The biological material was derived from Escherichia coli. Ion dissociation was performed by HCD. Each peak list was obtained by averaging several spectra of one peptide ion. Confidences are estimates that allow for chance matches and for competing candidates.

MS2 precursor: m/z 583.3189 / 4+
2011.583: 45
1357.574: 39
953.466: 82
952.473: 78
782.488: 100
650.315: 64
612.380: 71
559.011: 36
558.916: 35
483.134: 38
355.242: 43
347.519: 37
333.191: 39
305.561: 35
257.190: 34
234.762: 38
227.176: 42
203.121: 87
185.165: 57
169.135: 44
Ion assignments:
* 333.191 = y2 +WK
* 650.315 = y5 +EST
* 355.242 = b3 +RVV
* 612.380 = b6 +VTG
* 782.488 = b8 +LG
Candidate: RVVVTGLGMLSPVGNTVESTWK (prob. 0.60); or something else (prob. 0.40)